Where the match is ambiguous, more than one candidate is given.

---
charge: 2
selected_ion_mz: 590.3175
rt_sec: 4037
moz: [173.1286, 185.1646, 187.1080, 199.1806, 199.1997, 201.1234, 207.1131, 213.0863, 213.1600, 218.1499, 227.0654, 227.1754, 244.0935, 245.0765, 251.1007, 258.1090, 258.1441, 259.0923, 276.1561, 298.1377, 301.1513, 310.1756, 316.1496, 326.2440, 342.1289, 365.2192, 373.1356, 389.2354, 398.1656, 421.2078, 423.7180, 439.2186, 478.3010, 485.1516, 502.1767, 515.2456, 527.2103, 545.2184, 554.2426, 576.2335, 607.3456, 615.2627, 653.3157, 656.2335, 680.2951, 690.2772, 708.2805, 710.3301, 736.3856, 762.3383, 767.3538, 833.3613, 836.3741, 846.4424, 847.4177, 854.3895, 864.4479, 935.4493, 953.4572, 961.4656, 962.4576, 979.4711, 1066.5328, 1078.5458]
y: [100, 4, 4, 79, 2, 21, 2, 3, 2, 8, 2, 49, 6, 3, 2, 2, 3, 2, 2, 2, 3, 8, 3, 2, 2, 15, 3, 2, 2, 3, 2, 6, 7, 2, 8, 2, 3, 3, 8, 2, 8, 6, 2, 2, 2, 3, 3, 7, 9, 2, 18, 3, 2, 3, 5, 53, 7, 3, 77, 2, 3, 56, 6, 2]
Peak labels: 310.1756: y2, 439.2186: y3, 554.2426: y4, 653.3157: y5, 710.3301: y6, 767.3538: y7, 854.3895: y8, 953.4572: y9, 1066.5328: y10, 227.1754: b2, 326.2440: b3, 421.2078: y3-H2O, 836.3741: y8-H2O, 935.4493: y9-H2O, 199.1806: a2, 185.1646: IV-CO internal, 187.1080: VS internal, 213.1600: IV internal, 227.0654: DE-H2O internal, 245.0765: DE internal, 301.1513: VSGG internal
Candidate: IIVSGGVDEYK
Chance of being right: 99%
Modifications: none
Molecular formula: C53H86N12O18
Theoretical neutral mass: 1178.6183 Da
Cleavages seen: 9 of 10
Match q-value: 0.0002
Further peaks fit a co-eluting peptide: TVDQEEIFAK, 2+, precursor 590.30. Ions: 201.1234: b2, 218.1499: y2, 316.1496: b3, 365.2192: y3, 478.3010: y4, 607.3456: y5, 736.3856: y6, 864.4479: y7, 979.4711: y8, 1078.5458: y9

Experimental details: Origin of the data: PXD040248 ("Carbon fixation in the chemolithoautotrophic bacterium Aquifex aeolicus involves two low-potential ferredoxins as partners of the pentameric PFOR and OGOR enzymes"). The sample material stems from Aquifex aeolicus. Recorded for this sample: strain: VF5; material: cells; medium: SME mineral medium with H2/CO2 and thiosulfate; time: late exponential phase; extract: soluble fraction. Protein digestion was performed with trypsin. Instrument = Q Exactive; fragmentation = HCD.